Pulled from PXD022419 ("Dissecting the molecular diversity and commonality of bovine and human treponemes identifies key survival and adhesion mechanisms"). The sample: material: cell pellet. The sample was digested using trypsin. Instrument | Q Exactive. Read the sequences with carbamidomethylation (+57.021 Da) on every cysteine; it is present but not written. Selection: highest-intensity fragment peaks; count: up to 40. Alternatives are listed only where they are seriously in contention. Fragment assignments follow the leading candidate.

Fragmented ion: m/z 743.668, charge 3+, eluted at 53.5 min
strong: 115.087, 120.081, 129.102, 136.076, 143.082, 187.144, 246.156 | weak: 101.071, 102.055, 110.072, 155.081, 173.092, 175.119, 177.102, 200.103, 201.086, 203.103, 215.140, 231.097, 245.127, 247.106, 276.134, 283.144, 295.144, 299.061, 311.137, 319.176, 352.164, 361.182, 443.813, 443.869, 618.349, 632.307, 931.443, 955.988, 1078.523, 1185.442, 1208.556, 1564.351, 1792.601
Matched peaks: {"175.119": "y1", "246.156": "y2", "361.182": "y3", "143.082": "b2", "200.103": "b3", "931.443": "y8-CH4SO", "1078.523": "y9-CH4SO", "115.087": "a2", "173.092": "int(EA-CO)", "201.086": "int(EA)", "203.103": "int(TE-CO)", "231.097": "int(TE)", "276.134": "int(AGF)", "283.144": "int(FY-CO)", "295.144": "int(FF)", "311.137": "int(FY)", "352.164": "int(GFF)", "102.055": "E immonium", "120.081": "F immonium", "136.076": "Y immonium"}
First choice: AAGFFYTEAEFETM(ox)KEDAR - 90%
Elemental formula: C99H141N23O34S
Theoretical neutral mass: 2227.9732 Da
Share of listed intensity explained: 68%
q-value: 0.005
Observed mass: 2227.982 Da
Residues whose order the peaks leave open: F4-E16